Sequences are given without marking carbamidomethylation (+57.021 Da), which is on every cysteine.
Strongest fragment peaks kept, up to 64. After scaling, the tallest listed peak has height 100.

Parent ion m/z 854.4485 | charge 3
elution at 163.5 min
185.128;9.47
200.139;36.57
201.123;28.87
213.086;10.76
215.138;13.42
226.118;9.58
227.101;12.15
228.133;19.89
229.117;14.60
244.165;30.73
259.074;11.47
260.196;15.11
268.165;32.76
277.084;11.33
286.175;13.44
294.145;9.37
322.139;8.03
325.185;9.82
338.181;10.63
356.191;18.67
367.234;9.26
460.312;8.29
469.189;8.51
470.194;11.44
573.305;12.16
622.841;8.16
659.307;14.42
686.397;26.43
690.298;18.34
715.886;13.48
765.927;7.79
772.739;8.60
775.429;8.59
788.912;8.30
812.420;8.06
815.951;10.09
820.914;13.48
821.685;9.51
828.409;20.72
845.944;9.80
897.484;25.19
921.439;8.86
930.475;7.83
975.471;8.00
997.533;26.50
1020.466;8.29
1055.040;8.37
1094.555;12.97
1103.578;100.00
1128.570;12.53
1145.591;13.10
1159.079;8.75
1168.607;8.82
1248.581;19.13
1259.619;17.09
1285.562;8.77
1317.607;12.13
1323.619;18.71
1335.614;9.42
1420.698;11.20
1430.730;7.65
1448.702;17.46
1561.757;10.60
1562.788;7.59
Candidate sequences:
#1 NLQPDTVYTVSVVPVYPATEGRR (good)
Modified residues: none
Molecular formula: C114H181N31O36
Calculated mass: 2560.3286 Da
Explained intensity: 40%
Cleavages seen: 9 of 22
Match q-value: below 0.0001
Protein: Collagen alpha-1(XII) chain (col12a1b, A0A8M6YUY1)
Location: 1998-2020
Species: Danio rerio
Precursor neutral mass: 2560.324 Da
Peak assignments:
y10	1145.591
y10++	573.305
y11++	622.841
y13++	715.886
y15++	815.951
y16++	897.484
y18++	997.533
y19++	1055.040
y20++	1103.578
b2	228.133
b3	356.191
y10-NH3	1128.570
y20-H2O++	1094.555
y21-NH3++	1159.079
b3-H2O	338.181
a2	200.139
internal-VSV-H2O	268.165
internal-VSV	286.175

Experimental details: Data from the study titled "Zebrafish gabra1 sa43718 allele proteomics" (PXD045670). The sample was prepared from Danio rerio. Conditions of this sample: material: whole brain homogenate. Enzyme used for proteolysis: trypsin. These spectra were measured on Q Exactive.